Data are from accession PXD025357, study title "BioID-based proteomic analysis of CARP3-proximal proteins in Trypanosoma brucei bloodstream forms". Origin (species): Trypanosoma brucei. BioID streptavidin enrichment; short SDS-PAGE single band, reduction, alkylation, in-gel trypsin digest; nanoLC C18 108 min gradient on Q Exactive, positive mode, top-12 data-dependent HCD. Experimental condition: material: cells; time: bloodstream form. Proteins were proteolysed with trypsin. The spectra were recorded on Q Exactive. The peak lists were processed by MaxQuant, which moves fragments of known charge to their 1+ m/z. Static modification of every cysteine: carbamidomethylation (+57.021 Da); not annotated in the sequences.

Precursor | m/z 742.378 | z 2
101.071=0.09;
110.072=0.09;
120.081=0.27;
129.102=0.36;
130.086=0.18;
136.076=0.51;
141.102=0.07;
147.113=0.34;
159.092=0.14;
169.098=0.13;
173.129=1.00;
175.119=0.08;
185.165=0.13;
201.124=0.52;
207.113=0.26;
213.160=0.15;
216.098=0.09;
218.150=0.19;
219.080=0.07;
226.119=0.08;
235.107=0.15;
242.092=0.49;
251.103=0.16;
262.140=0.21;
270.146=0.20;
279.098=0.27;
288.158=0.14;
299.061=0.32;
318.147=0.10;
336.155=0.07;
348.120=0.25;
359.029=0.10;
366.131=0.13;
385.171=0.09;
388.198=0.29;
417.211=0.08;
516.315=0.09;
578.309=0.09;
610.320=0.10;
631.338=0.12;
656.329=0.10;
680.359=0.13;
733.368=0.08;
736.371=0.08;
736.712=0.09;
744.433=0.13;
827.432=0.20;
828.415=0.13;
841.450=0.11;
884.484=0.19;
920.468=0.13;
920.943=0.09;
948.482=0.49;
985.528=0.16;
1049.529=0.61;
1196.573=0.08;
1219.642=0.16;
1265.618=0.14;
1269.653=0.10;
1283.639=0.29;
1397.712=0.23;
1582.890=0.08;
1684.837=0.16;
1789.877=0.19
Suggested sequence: TVSFTGM(+15.99)IDNAIAK, probability 0.99
Mods: oxidation on M7
Chemical formula: C64H106N16O22S
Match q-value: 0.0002
Annotation:
120.081 → Imm-F
129.102 → y1-H2O
130.086 → y1-NH3
147.113 → y1
173.129 → a2
201.124 → b2
218.150 → y2
270.146 → b3-H2O
288.158 → b3
318.147 → internal GM(+15.99)I
336.155 → internal SFT
417.211 → b4-H2O
516.315 → y5
631.338 → y6
733.368 → precursor-H2O²⁺
744.433 → y7
884.484 → y9-CH4SO
948.482 → y9
985.528 → y10-CH4SO
1049.529 → y10
1219.642 → y12-CH4SO
1265.618 → y12-H2O
1283.639 → y12